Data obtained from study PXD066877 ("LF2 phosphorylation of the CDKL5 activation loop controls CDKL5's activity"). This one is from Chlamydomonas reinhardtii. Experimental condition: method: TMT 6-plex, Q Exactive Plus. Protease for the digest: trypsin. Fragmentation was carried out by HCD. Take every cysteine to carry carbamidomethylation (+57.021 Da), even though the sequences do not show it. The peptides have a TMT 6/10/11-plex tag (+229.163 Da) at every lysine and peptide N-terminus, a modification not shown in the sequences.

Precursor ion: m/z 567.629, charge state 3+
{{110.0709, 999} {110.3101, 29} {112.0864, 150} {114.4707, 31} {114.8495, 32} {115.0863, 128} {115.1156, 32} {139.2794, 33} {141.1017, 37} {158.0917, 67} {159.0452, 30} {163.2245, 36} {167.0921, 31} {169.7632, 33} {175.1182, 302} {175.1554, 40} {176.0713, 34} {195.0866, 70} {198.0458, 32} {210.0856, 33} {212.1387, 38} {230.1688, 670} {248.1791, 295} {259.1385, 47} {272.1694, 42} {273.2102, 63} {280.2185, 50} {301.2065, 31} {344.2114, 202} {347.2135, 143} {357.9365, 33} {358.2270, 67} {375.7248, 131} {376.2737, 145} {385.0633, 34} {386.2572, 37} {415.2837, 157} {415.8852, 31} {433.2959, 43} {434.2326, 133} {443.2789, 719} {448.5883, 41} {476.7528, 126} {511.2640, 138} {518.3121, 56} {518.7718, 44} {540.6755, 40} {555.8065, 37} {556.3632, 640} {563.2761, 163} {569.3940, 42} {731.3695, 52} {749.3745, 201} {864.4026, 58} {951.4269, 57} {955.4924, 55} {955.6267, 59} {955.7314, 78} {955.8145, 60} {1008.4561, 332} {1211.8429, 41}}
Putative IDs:
1. NVIHGSDSVESATR: 0.99
Modifications: only the fixed ones | Intensity explained: 73% | Cleavages seen: 10 of 13 | Taxon: Chlamydomonas reinhardtii | Precursor neutral mass: 1699.865 Da | Order not shown by the fragments: S8-V9, S11-T13
Assignments: 175.1182 -> y1, 434.2326 -> y4, 563.2761 -> y5, 749.3745 -> y7, 864.4026 -> y8, 951.4269 -> y9, 1008.4561 -> y10, 344.2114 -> b1, 443.2789 -> b2, 556.3632 -> b3, 347.2135 -> b4(2+), 375.7248 -> b5(2+), 476.7528 -> b7(2+), 158.0917 -> y1-NH3, 259.1385 -> y2-NH3, 731.3695 -> y7-H2O, 511.2640 -> b8-H2O(2+), 415.2837 -> a2, 167.0921 -> int HG-CO, 195.0866 -> int HG, 110.0709 -> Imm-H, 112.0864 -> Imm-R-NH3, 230.1688 -> intact tag